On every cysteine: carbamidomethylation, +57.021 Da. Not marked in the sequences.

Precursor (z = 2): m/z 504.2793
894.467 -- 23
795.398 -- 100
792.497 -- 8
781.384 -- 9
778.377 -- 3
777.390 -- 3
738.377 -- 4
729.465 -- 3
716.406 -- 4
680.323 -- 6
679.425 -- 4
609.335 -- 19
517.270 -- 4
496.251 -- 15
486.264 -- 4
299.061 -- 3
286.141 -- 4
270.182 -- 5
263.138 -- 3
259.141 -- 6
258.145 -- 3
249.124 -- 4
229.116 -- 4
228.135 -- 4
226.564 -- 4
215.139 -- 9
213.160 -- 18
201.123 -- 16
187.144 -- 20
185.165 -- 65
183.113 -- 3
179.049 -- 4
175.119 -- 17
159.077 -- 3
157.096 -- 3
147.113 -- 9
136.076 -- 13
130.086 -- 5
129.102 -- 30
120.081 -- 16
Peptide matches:
  IVGEIGYTR, 99%
Chemical formula: C45H74N12O14 | Calculated mass: 1006.5447 Da | Share of listed intensity explained: 69% | From protein: Diguanylate cyclase (GGDEF) domain-containing protein (Ferpe_0785, H9UBK9) | Position in protein: 686-694 | Species: Fervidobacterium pennivorans
Peaks accounted for: 175.12: y1; 496.25: y4; 609.34: y5; 738.38: y6; 795.40: y7; 894.47: y8; 213.16: b2; 270.18: b3; 259.14: y2-NH3; 777.39: y7-H2O; 778.38: y7-NH3; 185.17: a2; 129.10: internal VG-CO; 157.10: internal VG; 286.14: internal VGE; 136.08: immonium Y

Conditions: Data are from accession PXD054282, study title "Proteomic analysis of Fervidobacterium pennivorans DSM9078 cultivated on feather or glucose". The sample is from Fervidobacterium pennivorans DSM 9078. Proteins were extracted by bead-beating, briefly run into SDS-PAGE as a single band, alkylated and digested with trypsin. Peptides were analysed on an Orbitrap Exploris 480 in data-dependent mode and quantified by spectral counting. Sample details: strain: DSM 9078; genome: CP003260. The digesting enzyme was trypsin. Instrument used: Orbitrap Exploris 480.